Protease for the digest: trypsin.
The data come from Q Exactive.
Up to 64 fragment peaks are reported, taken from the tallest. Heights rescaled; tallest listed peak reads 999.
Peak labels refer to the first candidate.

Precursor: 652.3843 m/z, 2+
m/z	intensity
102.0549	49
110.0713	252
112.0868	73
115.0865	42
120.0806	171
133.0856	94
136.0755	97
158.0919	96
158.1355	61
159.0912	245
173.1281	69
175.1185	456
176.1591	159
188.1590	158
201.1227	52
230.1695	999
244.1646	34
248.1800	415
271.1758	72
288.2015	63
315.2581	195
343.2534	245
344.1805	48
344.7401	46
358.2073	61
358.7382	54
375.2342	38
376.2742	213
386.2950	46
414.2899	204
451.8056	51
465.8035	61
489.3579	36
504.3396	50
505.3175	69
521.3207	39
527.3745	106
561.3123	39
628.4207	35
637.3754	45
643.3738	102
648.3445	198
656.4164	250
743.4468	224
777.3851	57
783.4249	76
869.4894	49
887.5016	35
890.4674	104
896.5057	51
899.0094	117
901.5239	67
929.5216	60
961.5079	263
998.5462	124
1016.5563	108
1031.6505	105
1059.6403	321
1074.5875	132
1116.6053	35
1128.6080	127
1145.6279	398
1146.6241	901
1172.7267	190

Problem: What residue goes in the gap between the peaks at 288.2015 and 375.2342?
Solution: Subtraction gives 87.0327, which matches the residue mass of serine (S) (87.0320).

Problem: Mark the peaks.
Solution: y1+ +R at 175.1185; y2+ +L at 288.2015; y3+ +S at 375.2342; y4+ +W at 561.3123; y5+ +S at 648.3445; y6+ +E at 777.3851; y7+ +L at 890.4674; y8+ +A at 961.5079; b1+ +(tmt)-L at 343.2534; b2+ +A at 414.2899; b3+ +L at 527.3745; b4+ +E at 656.4164; b5+ +S at 743.4468; b6+ +W at 929.5216; b7+ +S at 1016.5563; y1-NH3+ at 158.0919; y2-NH3+ at 271.1758; y3-NH3+ at 358.2073; b7-H2O+ at 998.5462; a1+ at 315.2581; a2+ at 386.2950; a4+ at 628.4207; p-H2O++ at 643.3738; Imm-E at 102.0549; Imm-R-NH3 at 112.0868; Imm-W at 159.0912; whole tag at 230.1695

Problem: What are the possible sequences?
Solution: (tmt)-LALESWSLR
Estimated confidence: 99%
Also possible: none found

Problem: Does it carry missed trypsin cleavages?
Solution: No site was missed.

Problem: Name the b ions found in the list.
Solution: b1, b2, b3, b4, b5, b6 and b7.